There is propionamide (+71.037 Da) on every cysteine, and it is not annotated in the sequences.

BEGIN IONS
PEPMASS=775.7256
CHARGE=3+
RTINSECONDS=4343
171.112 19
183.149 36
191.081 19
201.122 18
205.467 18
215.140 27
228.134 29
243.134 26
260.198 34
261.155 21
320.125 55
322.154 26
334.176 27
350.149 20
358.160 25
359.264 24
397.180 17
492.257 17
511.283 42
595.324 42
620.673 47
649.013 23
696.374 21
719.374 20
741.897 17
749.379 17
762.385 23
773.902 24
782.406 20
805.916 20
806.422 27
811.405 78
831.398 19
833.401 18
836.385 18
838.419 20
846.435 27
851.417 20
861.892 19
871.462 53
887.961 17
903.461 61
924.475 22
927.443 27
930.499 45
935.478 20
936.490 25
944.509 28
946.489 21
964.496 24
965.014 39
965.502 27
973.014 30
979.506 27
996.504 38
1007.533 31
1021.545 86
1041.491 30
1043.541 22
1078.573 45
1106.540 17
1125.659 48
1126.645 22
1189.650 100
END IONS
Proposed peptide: LGYWNQQM(ox)VPIKEM(ox)TDVLK
P(correct): 0.99
Mods: oxidation on M8 and oxidation on M14 | Molecular formula: C104H165N25O31S2 | Theoretical neutral mass: 2324.1545 Da | Cleavages seen: 11 of 18 | Protein's organism: Homo sapiens
Marked peaks: 171.112 = b2 | 260.198 = y2 | 334.176 = b3 | 359.264 = y3 | 595.324 = y10++ | 773.902 = y13-NH3++ | 782.406 = y13++ | 833.401 = y7-H2O | 846.435 = y14++ | 851.417 = y7 | 871.462 = y15-CH4SO++ | 903.461 = y15++ | 964.496 = y16-CH4SO++ | 979.506 = y8 | 996.504 = y16++ | 1106.540 = y18++ | 1189.650 = y10

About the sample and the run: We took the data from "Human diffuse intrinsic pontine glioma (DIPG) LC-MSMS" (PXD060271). The sample was prepared from Homo sapiens. The study examines how H3.3K27M oncohistones drive CREB5/ID1 expression to sustain stem-like states in diffuse intrinsic pontine glioma (DIPG) cells, and how CREB5 works with the chromatin remodeler BRG1. This dataset is an anti-Flag immunoprecipitation mass spectrometry experiment in DIPG cells, comparing a Flag-tagged bait with an empty vector control. Protein digestion was performed with trypsin. Instrument used: Q Exactive HF. Fragmentation used: HCD.